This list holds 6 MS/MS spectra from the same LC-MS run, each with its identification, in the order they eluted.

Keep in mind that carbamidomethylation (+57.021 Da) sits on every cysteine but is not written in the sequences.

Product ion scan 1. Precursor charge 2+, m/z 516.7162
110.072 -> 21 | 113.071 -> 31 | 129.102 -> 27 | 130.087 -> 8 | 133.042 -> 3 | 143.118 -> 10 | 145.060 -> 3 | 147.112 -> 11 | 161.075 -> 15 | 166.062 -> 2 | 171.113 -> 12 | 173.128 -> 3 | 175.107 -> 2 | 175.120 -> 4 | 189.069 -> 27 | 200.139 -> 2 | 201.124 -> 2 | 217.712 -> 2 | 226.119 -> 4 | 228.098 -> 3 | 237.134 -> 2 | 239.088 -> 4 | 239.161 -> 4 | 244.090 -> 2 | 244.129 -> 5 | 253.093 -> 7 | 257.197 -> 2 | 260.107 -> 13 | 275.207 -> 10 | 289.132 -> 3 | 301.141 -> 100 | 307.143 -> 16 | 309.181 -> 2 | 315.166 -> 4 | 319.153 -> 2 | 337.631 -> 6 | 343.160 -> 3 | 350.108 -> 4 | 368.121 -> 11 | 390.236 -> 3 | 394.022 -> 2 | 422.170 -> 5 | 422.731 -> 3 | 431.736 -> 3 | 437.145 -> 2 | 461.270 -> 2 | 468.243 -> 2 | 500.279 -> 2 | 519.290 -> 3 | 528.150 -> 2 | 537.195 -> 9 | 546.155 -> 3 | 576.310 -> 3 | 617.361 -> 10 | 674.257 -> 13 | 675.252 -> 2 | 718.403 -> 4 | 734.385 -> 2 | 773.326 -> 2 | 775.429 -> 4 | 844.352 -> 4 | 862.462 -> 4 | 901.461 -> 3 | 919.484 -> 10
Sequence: GMAVHDDCK
Confidence: secure
Chemical formula: C40H65N13O15S2
Theoretical neutral mass: 1031.4165 Da
Precursor error: +1.4 ppm
Fragment assignments: immonium H 110.072; y1-H2O 129.102; y1-NH3 130.087; immonium C(cam) 133.042; y1 147.112; a2 161.075; b2 189.069; b3 260.107; y2-H2O 289.132; y2 307.143; y5^2 337.631; internal HDD 368.121; y3 422.170; internal HDDC 528.150; y4 537.195; y5 674.257; y6 773.326; y7 844.352

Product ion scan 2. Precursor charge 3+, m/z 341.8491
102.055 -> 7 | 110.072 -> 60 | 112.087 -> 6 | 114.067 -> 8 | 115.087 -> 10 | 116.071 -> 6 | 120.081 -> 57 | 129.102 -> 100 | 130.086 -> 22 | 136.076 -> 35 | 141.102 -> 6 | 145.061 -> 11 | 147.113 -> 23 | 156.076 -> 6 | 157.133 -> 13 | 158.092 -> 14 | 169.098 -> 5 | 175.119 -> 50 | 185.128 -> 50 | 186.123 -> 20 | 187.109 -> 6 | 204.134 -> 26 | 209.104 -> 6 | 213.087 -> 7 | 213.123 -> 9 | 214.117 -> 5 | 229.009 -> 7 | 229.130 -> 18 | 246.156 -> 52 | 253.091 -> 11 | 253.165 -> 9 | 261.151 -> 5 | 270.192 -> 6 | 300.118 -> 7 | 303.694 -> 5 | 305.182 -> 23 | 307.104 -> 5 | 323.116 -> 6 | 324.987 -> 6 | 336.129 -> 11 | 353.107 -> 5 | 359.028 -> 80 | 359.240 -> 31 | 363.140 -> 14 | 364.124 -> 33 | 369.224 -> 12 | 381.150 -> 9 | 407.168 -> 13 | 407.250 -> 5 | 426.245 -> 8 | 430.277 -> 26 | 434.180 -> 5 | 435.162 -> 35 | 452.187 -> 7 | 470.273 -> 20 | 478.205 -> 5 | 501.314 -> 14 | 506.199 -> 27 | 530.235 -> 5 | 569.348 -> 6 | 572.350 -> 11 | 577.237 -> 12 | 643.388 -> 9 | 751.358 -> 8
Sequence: QDHAAAAIAR
Confidence: secure
Chemical formula: C42H70N16O14
Theoretical neutral mass: 1022.5257 Da
Precursor error: -0.3 ppm
Fragment assignments: immonium H 110.072; immonium R-NH3 112.087; y1-NH3 158.092; y1 175.119; internal AAA 214.117; y2-NH3 229.130; y2 246.156; y3 359.240; b3-H2O 363.140; b3-NH3 364.124; b3 381.150; y4 430.277; b4-H2O 434.180; b4-NH3 435.162; b4 452.187; y5 501.314; b5-NH3 506.199; y6 572.350; b6-NH3 577.237; y7 643.388

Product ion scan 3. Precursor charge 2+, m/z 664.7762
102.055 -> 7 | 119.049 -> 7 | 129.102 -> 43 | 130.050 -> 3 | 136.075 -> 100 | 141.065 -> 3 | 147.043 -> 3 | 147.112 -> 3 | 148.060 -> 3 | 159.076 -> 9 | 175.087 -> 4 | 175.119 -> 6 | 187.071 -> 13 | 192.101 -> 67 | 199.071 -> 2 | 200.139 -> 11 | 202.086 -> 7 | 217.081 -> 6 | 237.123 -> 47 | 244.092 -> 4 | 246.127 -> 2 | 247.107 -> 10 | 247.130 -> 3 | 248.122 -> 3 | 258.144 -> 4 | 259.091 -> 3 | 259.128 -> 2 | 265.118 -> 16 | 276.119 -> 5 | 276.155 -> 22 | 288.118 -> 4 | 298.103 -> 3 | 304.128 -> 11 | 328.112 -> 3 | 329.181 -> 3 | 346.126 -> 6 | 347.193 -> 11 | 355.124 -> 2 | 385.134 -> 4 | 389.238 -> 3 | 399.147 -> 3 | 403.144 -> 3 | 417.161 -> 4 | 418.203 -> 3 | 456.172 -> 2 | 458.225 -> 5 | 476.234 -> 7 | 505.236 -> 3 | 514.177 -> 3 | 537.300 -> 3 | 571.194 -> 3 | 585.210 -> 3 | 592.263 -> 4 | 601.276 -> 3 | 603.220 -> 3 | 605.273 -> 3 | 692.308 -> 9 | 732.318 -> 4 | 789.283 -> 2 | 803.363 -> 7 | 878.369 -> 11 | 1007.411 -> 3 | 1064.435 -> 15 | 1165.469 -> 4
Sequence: YTGEGESEEAKE
Confidence: secure
Chemical formula: C54H81N13O26
Theoretical neutral mass: 1327.5416 Da
Precursor error: -2.8 ppm
Fragment assignments: immonium E 102.055; y1-H2O 130.050; immonium Y 136.075; internal TG-H2O 141.065; y1 148.060; internal TG 159.076; internal GE 187.071; internal ES-H2O 199.071; internal AK 200.139; internal ES 217.081; a2 237.123; internal GEG 244.092; b2-H2O 247.107; y2-H2O 258.144; internal EE 259.091; y2-NH3 259.128; b2 265.118; y2 276.155; internal TGE 288.118; b3-H2O 304.128; internal ESE-H2O 328.112; y3-H2O 329.181; internal ESE 346.126; y3 347.193; internal EGES 403.144; internal SEEA 417.161; y4-H2O 458.225; y4 476.234; y5 605.273; y6 692.308; y8 878.369; y9 1007.411; y10 1064.435; y11 1165.469

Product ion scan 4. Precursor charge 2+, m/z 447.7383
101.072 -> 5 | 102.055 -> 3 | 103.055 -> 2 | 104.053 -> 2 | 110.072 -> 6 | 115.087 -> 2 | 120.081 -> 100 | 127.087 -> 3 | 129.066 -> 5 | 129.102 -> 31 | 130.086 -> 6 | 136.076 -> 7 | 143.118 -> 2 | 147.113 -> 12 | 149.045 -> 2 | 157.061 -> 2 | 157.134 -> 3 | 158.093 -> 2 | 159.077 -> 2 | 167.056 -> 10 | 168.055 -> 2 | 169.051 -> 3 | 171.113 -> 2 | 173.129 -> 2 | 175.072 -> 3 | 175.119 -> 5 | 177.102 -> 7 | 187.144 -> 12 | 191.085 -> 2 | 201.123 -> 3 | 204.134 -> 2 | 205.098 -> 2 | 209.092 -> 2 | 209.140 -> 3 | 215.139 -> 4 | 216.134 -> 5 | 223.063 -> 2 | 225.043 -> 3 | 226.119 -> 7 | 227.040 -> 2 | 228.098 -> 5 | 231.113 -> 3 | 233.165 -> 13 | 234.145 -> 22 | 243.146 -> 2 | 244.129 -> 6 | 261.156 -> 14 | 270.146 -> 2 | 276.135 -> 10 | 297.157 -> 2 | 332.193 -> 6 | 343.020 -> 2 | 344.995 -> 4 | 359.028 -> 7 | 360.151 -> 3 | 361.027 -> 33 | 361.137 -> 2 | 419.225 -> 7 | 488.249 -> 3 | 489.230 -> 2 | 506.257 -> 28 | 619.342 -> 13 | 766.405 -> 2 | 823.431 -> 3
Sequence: AGFISSANK
Confidence: secure
Chemical formula: C39H63N11O13
Theoretical neutral mass: 893.4607 Da
Precursor error: +1.5 ppm
Fragment assignments: a2 101.072; immonium F 120.081; b2 129.066; y1-H2O 129.102; y1-NH3 130.086; y1 147.113; internal SS-H2O 157.061; internal SA 159.077; internal IS-CO 173.129; internal SS 175.072; internal GF-CO 177.102; internal IS 201.123; internal GF 205.098; y2-H2O 243.146; y2-NH3 244.129; y2 261.156; b3 276.135; y3 332.193; internal SSAN 360.151; y4 419.225; y5-H2O 488.249; y5-NH3 489.230; y5 506.257; y6 619.342; y7 766.405; y8 823.431

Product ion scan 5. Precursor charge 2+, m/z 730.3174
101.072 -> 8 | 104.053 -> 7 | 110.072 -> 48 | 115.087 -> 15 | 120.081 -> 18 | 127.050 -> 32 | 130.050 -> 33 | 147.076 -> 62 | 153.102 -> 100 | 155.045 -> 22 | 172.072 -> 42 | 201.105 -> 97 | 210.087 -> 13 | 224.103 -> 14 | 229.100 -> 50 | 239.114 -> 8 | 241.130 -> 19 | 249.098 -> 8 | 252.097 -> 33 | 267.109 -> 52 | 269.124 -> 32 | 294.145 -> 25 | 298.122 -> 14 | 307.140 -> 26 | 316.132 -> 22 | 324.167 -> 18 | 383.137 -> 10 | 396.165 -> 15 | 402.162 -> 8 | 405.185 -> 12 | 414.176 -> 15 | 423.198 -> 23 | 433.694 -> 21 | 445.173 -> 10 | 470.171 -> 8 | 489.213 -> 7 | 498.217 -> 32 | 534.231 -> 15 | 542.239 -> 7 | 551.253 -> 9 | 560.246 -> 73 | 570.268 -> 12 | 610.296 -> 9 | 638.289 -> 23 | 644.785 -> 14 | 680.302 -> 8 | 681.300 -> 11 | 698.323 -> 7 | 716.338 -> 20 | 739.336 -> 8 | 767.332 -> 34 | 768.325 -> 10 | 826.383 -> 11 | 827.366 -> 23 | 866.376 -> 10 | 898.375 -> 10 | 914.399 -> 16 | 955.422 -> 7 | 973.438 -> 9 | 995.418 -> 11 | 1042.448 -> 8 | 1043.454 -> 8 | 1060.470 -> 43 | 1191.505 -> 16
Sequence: GNPMSEQGVHEFQ
Confidence: secure
Chemical formula: C61H90N18O22S
Theoretical neutral mass: 1458.6198 Da
Precursor error: +0.3 ppm
Fragment assignments: immonium Q 101.072; immonium M 104.053; immonium H 110.072; immonium F 120.081; y1-NH3 130.050; y1 147.076; b2-NH3 155.045; b2 172.072; internal PM-CO 201.105; internal PM 229.100; internal HE-CO 239.114; a3 241.130; internal HE-H2O 249.098; b3-NH3 252.097; internal HE 267.109; b3 269.124; y2 294.145; internal PMS-H2O 298.122; internal PMS 316.132; b4-NH3 383.137; internal HEF-H2O 396.165; internal SEQG 402.162; internal HEF 414.176; internal GVHE 423.198; internal PMSE 445.173; b5-NH3 470.171; y4-H2O 542.239; y4 560.246; y11^2 644.785; y6-H2O 698.323; y6 716.338; y7-H2O 826.383; y7-NH3 827.366; y8-H2O 955.422; y8 973.438; y9 1060.470; y10 1191.505

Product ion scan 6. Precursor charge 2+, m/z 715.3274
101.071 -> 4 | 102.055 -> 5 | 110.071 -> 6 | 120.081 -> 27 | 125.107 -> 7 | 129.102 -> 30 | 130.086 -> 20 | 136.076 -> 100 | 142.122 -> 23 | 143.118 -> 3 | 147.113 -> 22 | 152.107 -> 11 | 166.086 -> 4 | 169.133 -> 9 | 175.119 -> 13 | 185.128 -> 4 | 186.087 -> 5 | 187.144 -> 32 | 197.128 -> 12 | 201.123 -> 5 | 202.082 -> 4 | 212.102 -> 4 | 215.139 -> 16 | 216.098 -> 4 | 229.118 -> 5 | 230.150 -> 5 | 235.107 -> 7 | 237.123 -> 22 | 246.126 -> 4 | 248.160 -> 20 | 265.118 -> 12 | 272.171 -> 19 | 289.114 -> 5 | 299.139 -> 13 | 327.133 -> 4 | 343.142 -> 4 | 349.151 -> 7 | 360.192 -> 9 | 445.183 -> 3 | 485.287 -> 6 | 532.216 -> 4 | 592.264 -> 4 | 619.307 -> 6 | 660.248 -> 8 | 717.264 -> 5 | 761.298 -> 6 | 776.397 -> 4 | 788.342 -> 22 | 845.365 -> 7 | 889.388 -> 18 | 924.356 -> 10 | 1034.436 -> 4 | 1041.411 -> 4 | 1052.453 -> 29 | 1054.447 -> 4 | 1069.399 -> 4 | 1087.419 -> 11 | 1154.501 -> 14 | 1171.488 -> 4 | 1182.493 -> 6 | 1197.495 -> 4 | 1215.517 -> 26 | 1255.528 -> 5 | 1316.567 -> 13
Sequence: LTYYTPEYETK, carrying a sodium ion in place of a proton (+21.982 Da) at an undetermined site
Confidence: probable
Fragment assignments: immonium E 102.055; y1-H2O 129.102; y1-NH3 130.086; immonium Y 136.076; y1 147.113; a2 187.144; b2-H2O 197.128; b2 215.139; y2-H2O 230.150; internal TY-CO 237.123; y2 248.160; internal TY 265.118; internal YY-CO 299.139; internal YY 327.133; b3-H2O 360.192; y6 788.342; y7 889.388; y8-H2O 1034.436; y8 1052.453; a9 1154.501; b9 1182.493; y9-H2O 1197.495; y9 1215.517; y10 1316.567

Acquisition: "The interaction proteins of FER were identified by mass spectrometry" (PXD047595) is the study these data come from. This sample is of Arabidopsis thaliana origin. Immunoprecipitation-mass spectrometry was used to identify proteins interacting with the receptor-like kinase FERONIA in Arabidopsis, using FER-GFP transgenic plants. A control pull-down was compared with FER-GFP pull-downs at 0 h and 6 h. For digestion, trypsin was used. Fragmentation was carried out by HCD, with Q Exactive Plus as the instrument.